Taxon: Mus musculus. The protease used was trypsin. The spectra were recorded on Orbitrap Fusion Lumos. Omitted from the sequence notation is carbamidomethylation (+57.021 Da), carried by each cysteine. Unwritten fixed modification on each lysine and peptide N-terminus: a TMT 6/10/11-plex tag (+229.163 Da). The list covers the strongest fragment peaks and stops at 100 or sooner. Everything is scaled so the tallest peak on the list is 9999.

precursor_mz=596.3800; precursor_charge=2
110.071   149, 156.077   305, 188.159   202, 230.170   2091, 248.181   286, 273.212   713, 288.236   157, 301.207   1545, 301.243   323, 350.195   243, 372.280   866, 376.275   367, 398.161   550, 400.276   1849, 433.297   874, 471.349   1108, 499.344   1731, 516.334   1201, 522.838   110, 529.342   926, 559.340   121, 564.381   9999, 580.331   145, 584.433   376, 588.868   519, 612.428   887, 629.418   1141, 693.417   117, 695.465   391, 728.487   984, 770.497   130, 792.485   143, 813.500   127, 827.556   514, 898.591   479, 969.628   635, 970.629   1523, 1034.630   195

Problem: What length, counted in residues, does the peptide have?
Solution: Residue count: 7.

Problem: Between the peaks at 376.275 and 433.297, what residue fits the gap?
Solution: The observed gap, 57.022, agrees with the residue mass of glycine (G), 57.021.

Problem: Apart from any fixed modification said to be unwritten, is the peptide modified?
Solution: Reportable modification: yes; oxidation on M5.

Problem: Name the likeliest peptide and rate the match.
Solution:
- AVVLM(+15.99)GK	0.99

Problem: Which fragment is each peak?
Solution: 564.381 -> precursor-CH4SO++, 230.170 -> tag ion, 400.276 -> b2, 499.344 -> b3, 301.207 -> b1, 516.334 -> y3-CH4SO, 629.418 -> y4-CH4SO, 471.349 -> a3, 728.487 -> y5-CH4SO, 612.428 -> b4, 433.297 -> y2, 372.280 -> a2, 273.212 -> a1, 827.556 -> y6-CH4SO, 695.465 -> b5-CH4SO, 584.433 -> a4, 376.275 -> y1, 580.331 -> y3, 792.485 -> y5, 693.417 -> y4